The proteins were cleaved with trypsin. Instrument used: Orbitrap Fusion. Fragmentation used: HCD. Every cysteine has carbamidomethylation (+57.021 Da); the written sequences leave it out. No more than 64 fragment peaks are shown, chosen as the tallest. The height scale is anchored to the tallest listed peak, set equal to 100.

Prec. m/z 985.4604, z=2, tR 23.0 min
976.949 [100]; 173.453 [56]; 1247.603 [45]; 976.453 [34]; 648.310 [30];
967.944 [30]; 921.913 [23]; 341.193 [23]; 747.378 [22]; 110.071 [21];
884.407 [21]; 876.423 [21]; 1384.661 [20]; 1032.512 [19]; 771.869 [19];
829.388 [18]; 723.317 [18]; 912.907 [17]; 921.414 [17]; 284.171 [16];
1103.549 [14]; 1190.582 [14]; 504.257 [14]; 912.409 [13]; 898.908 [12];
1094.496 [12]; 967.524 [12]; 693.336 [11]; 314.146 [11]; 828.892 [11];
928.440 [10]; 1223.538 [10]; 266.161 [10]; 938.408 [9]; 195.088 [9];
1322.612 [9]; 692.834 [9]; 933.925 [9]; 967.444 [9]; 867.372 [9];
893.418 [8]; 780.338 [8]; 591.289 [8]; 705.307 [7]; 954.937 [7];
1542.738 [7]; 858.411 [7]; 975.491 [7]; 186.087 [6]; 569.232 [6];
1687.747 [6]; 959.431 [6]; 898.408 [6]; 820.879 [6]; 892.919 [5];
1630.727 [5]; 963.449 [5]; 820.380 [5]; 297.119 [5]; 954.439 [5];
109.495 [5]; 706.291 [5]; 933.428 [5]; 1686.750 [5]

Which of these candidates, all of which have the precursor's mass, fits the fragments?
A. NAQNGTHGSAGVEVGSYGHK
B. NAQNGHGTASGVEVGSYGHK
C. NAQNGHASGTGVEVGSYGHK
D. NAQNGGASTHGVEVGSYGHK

Final answer: A, NAQNGTHGSAGVEVGSYGHK.

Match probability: 99%
Fragment matches:
H immonium 110.071
b2 186.087
internal-HG 195.088
y2-18 266.161
y2 284.171
b3-17 297.119
b3 314.146
y3 341.193
y4 504.257
b6-17 569.232
y5 591.289
y6 648.310
y14^2+ 692.834
y14^2+ 13C 693.336
b7-18 705.307
b7-17 706.291
b7 723.317
y7 747.378
y16^2+ 771.869
b8 780.338
y17-17^2+ 820.380
y17-17^2+ 13C 820.879
y17^2+ 828.892
y17^2+ 13C 829.388
y8-18 858.411
b9 867.372
y8 876.423
y18-17^2+ 884.407
y18^2+ 892.919
y18^2+ 13C 893.418
b19^2+ 912.409
b19^2+ 13C 912.907
y19^2+ 928.440
b10 938.408
y9 975.491
parent-18^2+ 976.453
parent-17^2+ 976.949
y10 1032.512
b12 1094.496
y11 1103.549
y12 1190.582
b13 1223.538
y13 1247.603
b14 1322.612
y14 1384.661
y16 1542.738
b18 1686.750
b18 13C 1687.747